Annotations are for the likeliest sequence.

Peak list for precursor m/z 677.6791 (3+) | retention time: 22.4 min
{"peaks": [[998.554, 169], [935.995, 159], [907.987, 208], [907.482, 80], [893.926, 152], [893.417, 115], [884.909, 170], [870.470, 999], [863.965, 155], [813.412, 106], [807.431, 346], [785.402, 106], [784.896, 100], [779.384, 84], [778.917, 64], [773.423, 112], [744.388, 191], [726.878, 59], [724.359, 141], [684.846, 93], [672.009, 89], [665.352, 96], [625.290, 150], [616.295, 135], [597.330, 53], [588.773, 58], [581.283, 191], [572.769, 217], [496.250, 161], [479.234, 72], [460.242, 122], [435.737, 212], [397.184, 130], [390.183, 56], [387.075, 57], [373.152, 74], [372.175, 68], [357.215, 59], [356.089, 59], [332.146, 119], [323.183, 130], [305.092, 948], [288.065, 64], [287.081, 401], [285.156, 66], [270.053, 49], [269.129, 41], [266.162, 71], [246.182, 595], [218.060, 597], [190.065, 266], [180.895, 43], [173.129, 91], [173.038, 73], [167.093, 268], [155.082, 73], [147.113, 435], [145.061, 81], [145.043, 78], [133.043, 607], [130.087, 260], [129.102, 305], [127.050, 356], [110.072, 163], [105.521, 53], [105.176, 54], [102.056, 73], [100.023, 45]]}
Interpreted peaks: 147.113 y1 +K; 246.182 y2 +V; 773.423 y8; 870.470 y9 +P; 435.737 y9^2+; 998.554 y10 +K; 665.352 y12^2+ +H[+57.0215]H; 778.917 y14^2+ +NI; 807.431 y15^2+ +G; 863.965 y16^2+ +L; 907.482 y17^2+ +S; 935.995 y18^2+ +G; 218.060 b2 +C[+57.0215]G; 305.092 b3 +S; 581.283 b10^2+; 893.417 b17^2+; 129.102 y1-H2O; 130.087 y1-NH3; 357.215 y3-H2O; 287.081 b3-H2O; 572.769 b10-NH3^2+; 884.909 b17-NH3^2+; 133.043 a1; 190.065 a2; 672.009 precursor-NH3^3+; 127.050 int GS-H2O; 145.061 int GS; 155.082 int PG; 266.162 int HK; 285.156 int LGN; 332.146 int H[+57.0215]H; 397.184 int PGGGQ; 460.242 int H[+57.0215]HK; 479.234 int GNIH[+57.0215]; 496.250 int PGGGQV; 102.056 E immonium; 110.072 H immonium; 893.926 b17^2+ isotope
Best candidate: C[+57.0215]GSLGNIH[+57.0215]HKPGGGQVEVK
Confidence: 35%
Alternative assignments: C[+57.0215]GSLGNIHH[+57.0215]KPGGGQVEVK [35%]
Too few site-determining ions to place the modification firmly.
Measured neutral mass: 2030.015 Da

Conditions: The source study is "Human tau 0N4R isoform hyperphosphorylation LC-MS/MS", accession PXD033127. Organism: Homo sapiens. Sample conditions: material: recombinant tau 0N4R protein; genotype: wild type tau; treatment: PKA then GSK-3beta phosphorylation. Protease: trypsin. Which instrument? Q Exactive.